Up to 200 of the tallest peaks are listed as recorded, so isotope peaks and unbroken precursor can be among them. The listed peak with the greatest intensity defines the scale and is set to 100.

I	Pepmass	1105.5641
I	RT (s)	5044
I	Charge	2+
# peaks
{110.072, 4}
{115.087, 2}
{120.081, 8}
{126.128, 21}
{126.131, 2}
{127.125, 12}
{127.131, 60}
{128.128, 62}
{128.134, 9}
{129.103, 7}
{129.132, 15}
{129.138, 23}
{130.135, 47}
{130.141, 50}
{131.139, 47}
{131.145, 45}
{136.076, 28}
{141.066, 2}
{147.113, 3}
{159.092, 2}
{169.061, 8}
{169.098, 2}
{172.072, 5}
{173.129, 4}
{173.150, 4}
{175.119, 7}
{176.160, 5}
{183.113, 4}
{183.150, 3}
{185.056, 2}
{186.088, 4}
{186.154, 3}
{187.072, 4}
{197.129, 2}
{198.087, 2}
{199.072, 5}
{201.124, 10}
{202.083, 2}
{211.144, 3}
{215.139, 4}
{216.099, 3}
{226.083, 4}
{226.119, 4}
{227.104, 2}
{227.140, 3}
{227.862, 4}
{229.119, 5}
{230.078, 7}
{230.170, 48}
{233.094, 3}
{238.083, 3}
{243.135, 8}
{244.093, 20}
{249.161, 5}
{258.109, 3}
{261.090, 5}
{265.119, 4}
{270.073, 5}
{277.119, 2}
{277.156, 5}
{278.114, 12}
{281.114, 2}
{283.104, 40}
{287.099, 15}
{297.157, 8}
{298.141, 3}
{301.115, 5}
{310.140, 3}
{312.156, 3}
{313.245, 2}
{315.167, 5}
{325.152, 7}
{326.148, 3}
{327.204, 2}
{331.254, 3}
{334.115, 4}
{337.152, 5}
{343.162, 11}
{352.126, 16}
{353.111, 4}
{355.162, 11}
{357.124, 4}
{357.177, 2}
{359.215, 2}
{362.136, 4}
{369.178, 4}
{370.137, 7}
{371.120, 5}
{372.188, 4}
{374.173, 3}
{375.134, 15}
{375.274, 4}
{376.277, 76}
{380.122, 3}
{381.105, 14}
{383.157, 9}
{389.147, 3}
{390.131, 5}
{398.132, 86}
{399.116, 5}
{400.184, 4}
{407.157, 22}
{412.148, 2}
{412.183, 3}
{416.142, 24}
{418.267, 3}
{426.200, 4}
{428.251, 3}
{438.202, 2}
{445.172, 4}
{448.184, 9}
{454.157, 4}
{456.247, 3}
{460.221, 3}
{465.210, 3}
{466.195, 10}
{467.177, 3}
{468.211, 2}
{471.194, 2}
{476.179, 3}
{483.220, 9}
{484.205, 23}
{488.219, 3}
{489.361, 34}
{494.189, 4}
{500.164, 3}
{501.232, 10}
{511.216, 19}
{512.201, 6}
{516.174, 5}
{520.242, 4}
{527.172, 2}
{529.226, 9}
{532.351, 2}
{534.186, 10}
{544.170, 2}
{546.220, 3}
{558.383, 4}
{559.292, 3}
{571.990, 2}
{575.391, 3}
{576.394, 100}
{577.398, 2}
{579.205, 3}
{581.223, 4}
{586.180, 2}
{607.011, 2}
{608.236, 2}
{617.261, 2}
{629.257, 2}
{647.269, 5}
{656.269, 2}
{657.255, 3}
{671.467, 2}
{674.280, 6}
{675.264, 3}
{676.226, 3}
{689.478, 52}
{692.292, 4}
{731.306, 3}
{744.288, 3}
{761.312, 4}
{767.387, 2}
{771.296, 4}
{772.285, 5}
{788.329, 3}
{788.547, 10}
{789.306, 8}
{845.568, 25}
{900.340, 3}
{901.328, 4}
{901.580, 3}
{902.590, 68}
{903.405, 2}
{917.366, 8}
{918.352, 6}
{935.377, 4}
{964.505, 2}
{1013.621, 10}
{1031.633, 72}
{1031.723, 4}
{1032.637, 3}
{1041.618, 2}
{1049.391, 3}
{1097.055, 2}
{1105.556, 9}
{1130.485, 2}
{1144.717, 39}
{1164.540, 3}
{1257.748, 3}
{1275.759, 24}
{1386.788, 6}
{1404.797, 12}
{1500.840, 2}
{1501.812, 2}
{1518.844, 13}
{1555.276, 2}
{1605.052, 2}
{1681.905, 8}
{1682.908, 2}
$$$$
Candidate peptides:
  EGNDLYNEMIEGGVISLK[TMT6plex] | confident, 99%
PTMs: a TMT 6/10/11-plex tag on K18
Chemical formula: C93[13C]4H157N22[15N]O33S
Calculated monoisotopic mass: 2209.1139 Da
Mass error: -0.1 ppm
Share of listed intensity explained: 76%
Cleavages seen: 16 of 17
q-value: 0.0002
Order taken from the database: E1-G2
Matched peaks: 376.277 y1; 489.361 y2; 576.394 y3; 689.478 y4; 788.547 y5; 845.568 y6; 902.590 y7; 1031.633 y8; 1144.717 y9; 1275.759 y10; 1404.797 y11; 1518.844 y12; 1681.905 y13; 187.072 b2; 301.115 b3; 416.142 b4; 529.226 b5; 692.292 b6; 935.377 b8; 558.383 y3-H2O; 671.467 y4-H2O; 1013.621 y8-H2O; 1257.748 y10-H2O; 1386.788 y11-H2O; 1500.840 y12-H2O; 1501.812 y12-NH3; 169.061 b2-H2O; 283.104 b3-H2O; 398.132 b4-H2O; 399.116 b4-NH3; 511.216 b5-H2O; 512.201 b5-NH3; 674.280 b6-H2O; 675.264 b6-NH3; 788.329 b7-H2O; 789.306 b7-NH3; 917.366 b8-H2O; 918.352 b8-NH3; 1049.391 b9-NH3; 501.232 a5; 1097.055 p-NH3++; 172.072 internal-GN; 173.129 internal-IS-CO; 183.113 internal-IS-H2O; 201.124 internal-IS; 202.083 internal-ND-CO; 215.139 internal-IE-CO; 216.099 internal-NE-CO; 226.083 internal-NE-H2O; 229.119 internal-DL; 230.078 internal-ND; 233.094 internal-EM-CO; 243.135 internal-IE; 244.093 internal-NE; 249.161 internal-LY-CO; 261.090 internal-EM; 277.156 internal-LY; 278.114 internal-YN; 287.099 internal-GND; 327.204 internal-GGVI; 343.162 internal-NDL; 357.124 internal-NEM-H2O; 357.177 internal-IEGG; 374.173 internal-EMI; 375.134 internal-NEM; 389.147 internal-YNE-H2O; 400.184 internal-GNDL; 407.157 internal-YNE; 488.219 internal-NEMI; 520.242 internal-LYNE; 136.076 immonium Y; 230.170 tag ion; 126.128 reporter ion; 126.131 reporter ion; 127.125 reporter ion; 127.131 reporter ion; 128.128 reporter ion; 128.134 reporter ion; 129.132 reporter ion; 129.138 reporter ion; 130.135 reporter ion; 130.141 reporter ion; 131.139 reporter ion; 131.145 reporter ion; 577.398 y3 iso1; 1032.637 y8 iso1; 1682.908 y13 iso1

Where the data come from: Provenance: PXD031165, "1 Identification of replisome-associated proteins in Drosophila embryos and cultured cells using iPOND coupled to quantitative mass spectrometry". The sample under study is from Drosophila melanogaster. Sample details: extract: iPOND streptavidin pull-down of EdU-labelled nascent chromatin; multiplexed conditions: EdU pulse and thymidine chase replicates. The proteins had been digested by trypsin. MS/MS fragmentation: HCD.